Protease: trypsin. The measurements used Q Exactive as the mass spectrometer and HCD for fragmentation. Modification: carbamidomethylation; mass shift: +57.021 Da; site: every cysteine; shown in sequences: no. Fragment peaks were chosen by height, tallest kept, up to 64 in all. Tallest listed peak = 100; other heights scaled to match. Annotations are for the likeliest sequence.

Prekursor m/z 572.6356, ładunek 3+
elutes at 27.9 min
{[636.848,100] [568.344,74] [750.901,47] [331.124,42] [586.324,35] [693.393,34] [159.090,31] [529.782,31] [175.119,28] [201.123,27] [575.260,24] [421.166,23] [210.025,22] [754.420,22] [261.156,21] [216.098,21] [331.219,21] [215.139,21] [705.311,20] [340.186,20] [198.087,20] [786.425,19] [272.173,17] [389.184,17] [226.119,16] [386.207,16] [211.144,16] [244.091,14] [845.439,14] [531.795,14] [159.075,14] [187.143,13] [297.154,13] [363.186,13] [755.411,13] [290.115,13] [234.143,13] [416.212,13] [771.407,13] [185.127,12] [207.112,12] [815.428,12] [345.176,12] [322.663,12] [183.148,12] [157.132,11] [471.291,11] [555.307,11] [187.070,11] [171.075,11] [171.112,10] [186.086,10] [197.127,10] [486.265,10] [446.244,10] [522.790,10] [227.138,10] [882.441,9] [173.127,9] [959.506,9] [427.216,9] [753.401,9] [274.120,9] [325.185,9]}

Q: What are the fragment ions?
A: y1 175.119; y2 331.219; y3 446.244; y6 771.407; y6²⁺ 386.207; y8²⁺ 486.265; y9²⁺ 529.782; y10²⁺ 586.324; y11²⁺ 636.848; y12²⁺ 693.393; y13²⁺ 750.901; y14²⁺ 786.425; b3 216.098; b4 331.124; y6-H2O 753.401; b3-H2O 198.087; internal GAD 244.091

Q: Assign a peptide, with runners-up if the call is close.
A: {"SGADITISSLPIDDRR": "99%"}

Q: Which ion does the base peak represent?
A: Identity of m/z 636.848: y11²⁺ - the last 11 residues (TISSLPIDDRR), charge 2+.

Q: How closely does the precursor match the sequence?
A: Taking 572.6356 as the calculated m/z, the error equals 0.0 ppm.